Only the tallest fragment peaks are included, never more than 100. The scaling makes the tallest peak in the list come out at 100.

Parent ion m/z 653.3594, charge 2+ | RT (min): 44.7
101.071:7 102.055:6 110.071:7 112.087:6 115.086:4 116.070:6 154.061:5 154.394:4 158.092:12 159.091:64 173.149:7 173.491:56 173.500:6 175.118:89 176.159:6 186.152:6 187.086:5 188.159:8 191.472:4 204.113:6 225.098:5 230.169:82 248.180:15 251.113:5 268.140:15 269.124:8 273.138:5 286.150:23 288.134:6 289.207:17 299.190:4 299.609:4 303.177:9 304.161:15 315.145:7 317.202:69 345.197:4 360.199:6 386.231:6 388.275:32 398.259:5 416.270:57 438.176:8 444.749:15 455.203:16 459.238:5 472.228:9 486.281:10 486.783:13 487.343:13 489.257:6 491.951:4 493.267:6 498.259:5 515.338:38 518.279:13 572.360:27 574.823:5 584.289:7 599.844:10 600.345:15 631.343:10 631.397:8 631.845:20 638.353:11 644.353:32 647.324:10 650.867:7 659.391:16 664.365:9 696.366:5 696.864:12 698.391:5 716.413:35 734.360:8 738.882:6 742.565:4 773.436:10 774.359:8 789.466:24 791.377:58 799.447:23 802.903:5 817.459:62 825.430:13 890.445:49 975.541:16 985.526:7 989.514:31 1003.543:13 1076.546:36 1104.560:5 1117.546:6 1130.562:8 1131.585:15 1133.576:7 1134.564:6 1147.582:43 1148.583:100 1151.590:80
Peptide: [+229.1629]-SVVGSGTWQR, probability 99%
Modifications: a TMT 6/10/11-plex tag on the N-terminus
Elemental formula: C54[13C]4H93N16[15N]O17
Theoretical neutral mass: 1304.7040 Da
Mass error: +0.2 ppm
Explained intensity: 56%
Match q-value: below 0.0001
Annotated peaks:
101.07 Imm-Q
112.09 Imm-R-NH3
158.09 y(1)-NH3
159.09 Imm-W
175.12 y(1)
230.17 intact tag
286.15 y(2)-NH3
288.13 int(TW)
289.21 a(1)
303.18 y(2)
315.15 int(WQ)
317.20 b(1)
388.28 a(2)
398.26 b(2)-H2O
416.27 b(2)
472.23 y(3)-NH3
487.34 a(3)
489.26 y(3)
515.34 b(3)
572.36 b(4)
631.40 a(5)
644.35 precursor-H2O²⁺
647.32 y(5)
659.39 b(5)
716.41 b(6)
734.36 y(6)
774.36 y(7)-NH3
789.47 a(7)
791.38 y(7)
799.45 b(7)-H2O
817.46 b(7)
890.45 y(8)
975.54 a(8)
985.53 b(8)-H2O
989.51 y(9)
1003.54 b(8)

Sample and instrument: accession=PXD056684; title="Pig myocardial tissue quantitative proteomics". The sample was obtained from Sus scrofa domesticus. For digestion, trypsin was used. Instrument used: Orbitrap Fusion. Fragmentation used: HCD.